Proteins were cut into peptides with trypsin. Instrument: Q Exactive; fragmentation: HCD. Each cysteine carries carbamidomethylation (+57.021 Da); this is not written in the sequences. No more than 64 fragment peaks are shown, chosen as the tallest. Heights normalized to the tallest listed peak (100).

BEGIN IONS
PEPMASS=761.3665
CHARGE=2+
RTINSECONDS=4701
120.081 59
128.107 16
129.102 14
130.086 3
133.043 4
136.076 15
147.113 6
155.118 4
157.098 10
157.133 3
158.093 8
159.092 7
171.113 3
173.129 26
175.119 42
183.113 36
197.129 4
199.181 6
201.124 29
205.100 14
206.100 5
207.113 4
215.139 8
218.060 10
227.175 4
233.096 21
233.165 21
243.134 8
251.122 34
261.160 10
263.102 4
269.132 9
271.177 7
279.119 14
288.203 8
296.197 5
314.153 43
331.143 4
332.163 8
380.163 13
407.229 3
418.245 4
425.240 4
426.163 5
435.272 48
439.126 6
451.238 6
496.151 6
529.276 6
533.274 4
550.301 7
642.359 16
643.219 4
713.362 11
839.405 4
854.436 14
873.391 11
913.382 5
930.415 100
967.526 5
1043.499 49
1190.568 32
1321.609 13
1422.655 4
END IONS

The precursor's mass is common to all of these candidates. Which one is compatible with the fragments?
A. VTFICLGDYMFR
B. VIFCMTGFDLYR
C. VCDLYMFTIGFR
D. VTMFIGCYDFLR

The answer is D.

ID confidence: confident
Ion assignments: {"930.415": "y7", "120.081": "imm(F)", "1043.499": "y8", "435.272": "y3", "314.153": "b3-H2O", "175.119": "y1", "183.113": "b2-H2O", "251.122": "int(MF-CO)", "1190.568": "y9", "201.124": "b2", "173.129": "a2", "233.165": "int(FI-CO)", "233.096": "int(TM)", "136.076": "imm(Y)", "205.100": "int(TM-CO)", "279.119": "int(MF)", "1321.609": "y10", "380.163": "int(TMF)", "873.391": "y6", "713.362": "y5", "261.160": "int(FI)", "218.060": "int(GC)", "158.093": "y1-NH3", "332.163": "b3", "288.203": "y2", "550.301": "y4", "271.177": "y2-NH3", "496.151": "int(GCYD)", "439.126": "int(CYD)", "426.163": "int(YDF)", "913.382": "y7-NH3", "133.043": "imm(C(cam))", "418.245": "y3-NH3", "331.143": "int(IGC)", "263.102": "int(DF)", "1422.655": "y11", "533.274": "y4-NH3", "171.113": "int(IG)"}